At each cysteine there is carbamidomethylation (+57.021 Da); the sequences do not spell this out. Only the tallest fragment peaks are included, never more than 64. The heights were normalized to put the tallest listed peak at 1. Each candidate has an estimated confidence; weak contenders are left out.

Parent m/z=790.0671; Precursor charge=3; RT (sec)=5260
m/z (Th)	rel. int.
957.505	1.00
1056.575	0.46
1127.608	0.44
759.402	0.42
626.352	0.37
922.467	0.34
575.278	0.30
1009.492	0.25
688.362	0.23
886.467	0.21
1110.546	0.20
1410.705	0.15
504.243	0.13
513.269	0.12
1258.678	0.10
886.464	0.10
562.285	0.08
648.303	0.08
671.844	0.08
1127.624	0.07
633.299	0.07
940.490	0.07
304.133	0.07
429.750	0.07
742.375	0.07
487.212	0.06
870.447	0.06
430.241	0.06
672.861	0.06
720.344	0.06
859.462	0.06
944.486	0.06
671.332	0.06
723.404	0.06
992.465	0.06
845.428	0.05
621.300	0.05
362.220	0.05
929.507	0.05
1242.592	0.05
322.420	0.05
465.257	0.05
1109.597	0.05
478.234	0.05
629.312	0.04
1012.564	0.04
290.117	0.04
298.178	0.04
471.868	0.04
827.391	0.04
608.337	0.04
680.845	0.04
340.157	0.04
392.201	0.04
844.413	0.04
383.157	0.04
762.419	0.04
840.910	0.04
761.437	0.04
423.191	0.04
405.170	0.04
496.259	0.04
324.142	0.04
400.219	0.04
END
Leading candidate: LPSLTNPYAVAMTSYALANENK
Estimated probability: 0.99
Chemical formula: C105H166N26O34S
Calculated monoisotopic mass: 2367.1780 Da
Error: +0.6 ppm
Intensity explained: 72%
Bond coverage: 14 of 21
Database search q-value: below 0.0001
Peaks accounted for: 298.178 [b3]; 304.133 [int(AMT)]; 423.191 [int(TSYA)]; 487.212 [y4-NH3]; 504.243 [y4]; 513.269 [int(PSLTN)]; 575.278 [y5]; 608.337 [b6-H2O]; 621.300 [y11 2+]; 626.352 [b6]; 648.303 [y12-NH3 2+]; 671.332 [y6-NH3]; 688.362 [y6]; 723.404 [b7]; 742.375 [y7-NH3]; 759.402 [y7]; 886.467 [b8]; 922.467 [y8]; 929.507 [a9]; 940.490 [b9-NH3]; 957.505 [b9]; 992.465 [y9-NH3]; 1009.492 [y9]; 1056.575 [b10]; 1109.597 [b11-H2O]; 1110.546 [y10]; 1127.608 [b11]

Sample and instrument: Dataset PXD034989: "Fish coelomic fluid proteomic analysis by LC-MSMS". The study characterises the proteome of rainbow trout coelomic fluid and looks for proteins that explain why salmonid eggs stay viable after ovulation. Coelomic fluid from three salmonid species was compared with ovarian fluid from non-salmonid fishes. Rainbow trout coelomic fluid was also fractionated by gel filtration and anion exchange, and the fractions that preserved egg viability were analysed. The proteins were cleaved with trypsin. Instrument | timsTOF Pro.